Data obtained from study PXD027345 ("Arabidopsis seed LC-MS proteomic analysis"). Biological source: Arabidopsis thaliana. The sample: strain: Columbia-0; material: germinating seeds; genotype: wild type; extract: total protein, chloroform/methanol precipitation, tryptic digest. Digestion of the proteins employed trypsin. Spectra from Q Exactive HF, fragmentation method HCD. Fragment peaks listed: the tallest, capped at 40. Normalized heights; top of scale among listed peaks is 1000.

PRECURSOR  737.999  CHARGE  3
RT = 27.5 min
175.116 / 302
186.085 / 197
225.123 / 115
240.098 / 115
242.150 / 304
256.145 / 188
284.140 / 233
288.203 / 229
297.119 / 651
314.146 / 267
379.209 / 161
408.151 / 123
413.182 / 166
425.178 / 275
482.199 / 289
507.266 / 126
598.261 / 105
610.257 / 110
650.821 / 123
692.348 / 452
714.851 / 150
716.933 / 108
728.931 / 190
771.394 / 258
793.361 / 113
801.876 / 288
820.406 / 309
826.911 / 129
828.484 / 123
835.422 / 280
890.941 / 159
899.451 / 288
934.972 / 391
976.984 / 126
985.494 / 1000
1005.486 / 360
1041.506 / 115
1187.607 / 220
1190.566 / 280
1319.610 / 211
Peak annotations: b3+ (297.119), y6+ (692.348), y9+ (1005.486), y7+ (820.406), y1+ (175.116), b5+ (482.199), y14++ (801.876), y11+ (1190.566), b4+ (425.178), GQQ internal (314.146), PW internal (284.140), y12+ (1319.610), PW-CO internal (256.145), PWE internal (413.182), y3+ (379.209), y4+ (507.266), b4-NH3+ (408.151), y14-NH3++ (793.361), b6+ (610.257), PWEGQ internal (598.261)
Proposed sequence: (pyro)-QGQQGQPWEGQGQQGQQGFR
Confidence: 0.90
Modifications: cyclisation to pyroglutamate on the N-terminus
Matched intensity: 52%
Bond coverage: 12 of 19
Measured neutral mass: 2210.975 Da